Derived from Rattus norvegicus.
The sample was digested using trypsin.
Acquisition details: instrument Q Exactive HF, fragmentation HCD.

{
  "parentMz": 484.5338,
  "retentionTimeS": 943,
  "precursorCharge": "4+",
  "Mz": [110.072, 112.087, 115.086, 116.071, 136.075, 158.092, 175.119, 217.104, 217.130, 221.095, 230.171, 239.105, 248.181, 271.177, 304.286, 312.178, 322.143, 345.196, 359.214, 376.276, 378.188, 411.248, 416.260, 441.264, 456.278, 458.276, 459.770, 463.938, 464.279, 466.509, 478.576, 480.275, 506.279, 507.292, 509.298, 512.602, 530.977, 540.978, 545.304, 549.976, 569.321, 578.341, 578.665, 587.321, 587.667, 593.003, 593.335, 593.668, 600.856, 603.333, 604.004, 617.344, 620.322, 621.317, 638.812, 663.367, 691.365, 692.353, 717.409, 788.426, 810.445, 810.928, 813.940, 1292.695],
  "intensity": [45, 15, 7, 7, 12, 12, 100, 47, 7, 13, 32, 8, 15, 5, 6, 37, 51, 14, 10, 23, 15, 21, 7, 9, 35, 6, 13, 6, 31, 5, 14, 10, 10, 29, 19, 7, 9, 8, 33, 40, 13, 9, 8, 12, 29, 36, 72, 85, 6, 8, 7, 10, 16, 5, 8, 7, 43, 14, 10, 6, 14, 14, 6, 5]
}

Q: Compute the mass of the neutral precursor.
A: With 1.00728 as the proton mass, (m/z − 1.00728) × 4 = 1934.106 Da.

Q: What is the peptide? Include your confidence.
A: [+229.1629]-DK[+229.1629]TDK[+229.1629]DEQIR
Chance of being right: 0.98

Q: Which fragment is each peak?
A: 112.09 Imm-R-NH3; 158.09 y1-NH3; 175.12 y1; 230.17 whole tag; 271.18 y2-NH3; 345.20 b1; 416.26 y3; 459.77 b4++; 464.28 b6+++; 480.28 precursor-NH3++++; 507.29 b7+++; 509.30 y6++; 530.98 y9+++; 545.30 y4; 549.98 b8+++; 587.67 b9+++; 617.34 y8++